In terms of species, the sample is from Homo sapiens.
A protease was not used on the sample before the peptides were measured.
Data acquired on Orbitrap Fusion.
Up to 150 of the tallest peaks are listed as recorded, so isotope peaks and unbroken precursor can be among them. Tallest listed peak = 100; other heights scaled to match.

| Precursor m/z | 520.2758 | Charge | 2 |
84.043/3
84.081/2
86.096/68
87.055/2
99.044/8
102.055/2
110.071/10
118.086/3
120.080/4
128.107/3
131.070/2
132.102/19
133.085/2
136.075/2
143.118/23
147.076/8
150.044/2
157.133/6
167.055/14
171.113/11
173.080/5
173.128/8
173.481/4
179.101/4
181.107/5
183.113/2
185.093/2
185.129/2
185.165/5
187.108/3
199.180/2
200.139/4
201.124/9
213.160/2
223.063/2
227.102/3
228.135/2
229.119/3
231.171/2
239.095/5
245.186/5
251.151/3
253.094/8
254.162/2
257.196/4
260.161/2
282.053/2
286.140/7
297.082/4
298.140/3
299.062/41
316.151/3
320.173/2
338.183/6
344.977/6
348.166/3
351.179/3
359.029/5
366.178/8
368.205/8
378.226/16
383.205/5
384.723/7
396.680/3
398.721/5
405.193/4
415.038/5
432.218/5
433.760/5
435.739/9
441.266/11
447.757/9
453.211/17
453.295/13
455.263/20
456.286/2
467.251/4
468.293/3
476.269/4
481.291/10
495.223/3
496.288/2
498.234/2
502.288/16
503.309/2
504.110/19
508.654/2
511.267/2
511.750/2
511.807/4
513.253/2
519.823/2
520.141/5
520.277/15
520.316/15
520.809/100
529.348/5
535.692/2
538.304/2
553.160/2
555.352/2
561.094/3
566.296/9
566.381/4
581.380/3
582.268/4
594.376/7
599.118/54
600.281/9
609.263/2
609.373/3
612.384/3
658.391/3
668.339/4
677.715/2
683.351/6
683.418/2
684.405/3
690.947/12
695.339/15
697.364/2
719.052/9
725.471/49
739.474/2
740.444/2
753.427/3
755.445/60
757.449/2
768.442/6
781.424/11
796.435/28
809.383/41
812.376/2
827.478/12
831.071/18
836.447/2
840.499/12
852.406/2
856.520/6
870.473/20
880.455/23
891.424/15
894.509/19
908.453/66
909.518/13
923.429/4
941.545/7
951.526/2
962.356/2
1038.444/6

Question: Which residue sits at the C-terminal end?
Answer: It is leucine or isoleucine (L/I).

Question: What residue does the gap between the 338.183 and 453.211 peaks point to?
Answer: Observed difference: 115.028. Matching residue: aspartate (D). Residue mass: 115.027.

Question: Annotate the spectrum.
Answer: y1 132.102 | y2 231.171 | b2 201.124 | b3 338.183 | b4 453.211 | b5 566.296 | b6 695.339 | b6^2+ 348.166 | b7 809.383 | b7^2+ 405.193 | b8 908.453 | y2-18 213.160 | b2-18 183.113 | b3-18 320.173 | b7-17^2+ 396.680 | b8-17 891.424 | a2 173.128 | a5 538.304 | a8 880.455 | precursor-18^2+ 511.267 | precursor^2+ 520.277 | internal-IHD 366.178 | internal-HDIE 495.223 | imm. E-18 84.043 | imm. L/I 86.096 | imm. N 87.055 | imm. E 102.055 | imm. H 110.071

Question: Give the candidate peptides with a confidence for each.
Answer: SIHDIENVL (prob. 99%)
Probably co-isolated: VTDPRNILL (2+, m/z 520.81): y2 245.186 | b3 316.151 | b6 683.351 | y6 725.471 | b7 796.435 | y7 840.499 | b8 909.518 | y8 941.545